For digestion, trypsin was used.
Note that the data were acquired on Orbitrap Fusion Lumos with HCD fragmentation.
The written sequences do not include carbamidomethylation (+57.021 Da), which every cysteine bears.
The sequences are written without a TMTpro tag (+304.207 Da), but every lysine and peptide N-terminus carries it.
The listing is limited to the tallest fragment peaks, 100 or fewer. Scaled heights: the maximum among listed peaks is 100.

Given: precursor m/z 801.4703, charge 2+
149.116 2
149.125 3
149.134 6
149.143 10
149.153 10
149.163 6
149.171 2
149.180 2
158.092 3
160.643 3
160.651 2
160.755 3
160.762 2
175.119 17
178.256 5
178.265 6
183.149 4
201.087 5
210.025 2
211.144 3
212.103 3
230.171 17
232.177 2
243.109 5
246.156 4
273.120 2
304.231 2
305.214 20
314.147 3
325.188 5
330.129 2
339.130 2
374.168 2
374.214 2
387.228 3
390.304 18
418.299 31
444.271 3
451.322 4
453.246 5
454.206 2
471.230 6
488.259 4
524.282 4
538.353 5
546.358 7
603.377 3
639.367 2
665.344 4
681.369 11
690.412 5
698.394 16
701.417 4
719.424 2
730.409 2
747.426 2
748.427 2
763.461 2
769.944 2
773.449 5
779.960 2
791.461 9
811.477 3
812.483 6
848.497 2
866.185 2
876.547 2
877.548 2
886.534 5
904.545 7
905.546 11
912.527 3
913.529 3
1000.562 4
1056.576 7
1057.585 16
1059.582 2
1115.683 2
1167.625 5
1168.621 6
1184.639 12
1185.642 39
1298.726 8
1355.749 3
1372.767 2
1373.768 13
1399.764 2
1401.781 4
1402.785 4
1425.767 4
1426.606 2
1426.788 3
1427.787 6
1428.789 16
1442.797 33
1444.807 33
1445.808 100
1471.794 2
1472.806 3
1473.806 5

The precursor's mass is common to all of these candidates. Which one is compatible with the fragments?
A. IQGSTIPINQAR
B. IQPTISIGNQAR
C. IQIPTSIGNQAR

IQGSTIPINQAR, option A. How many b and y ions does each candidate match? 15 for A, 8 for B and 8 for C.

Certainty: confident
Fragment ions: y1-NH3 at 158.092 | y1 at 175.119 | y2 at 246.156 | int(QGS) at 273.120 | cleaved tag at 305.214 | int(NQA) at 314.147 | int(PIN) at 325.188 | int(QGST) at 374.168 | y3 at 374.214 | a1 at 390.304 | b1 at 418.299 | int(PINQ) at 453.246 | y4-NH3 at 471.230 | y4 at 488.259 | int(PINQA) at 524.282 | b2 at 546.358 | b3 at 603.377 | y6-NH3 at 681.369 | b4 at 690.412 | y6 at 698.394 | a5 at 763.461 | b5-H2O at 773.449 | b5 at 791.461 | y7 at 811.477 | a6 at 876.547 | a6 M+1 at 877.548 | b6-H2O at 886.534 | b6 at 904.545 | y8 at 912.527 | y8 M+1 at 913.529 | y10 at 1056.576 | y11-NH3 at 1167.625 | y11-NH3 M+1 at 1168.621 | y11 at 1184.639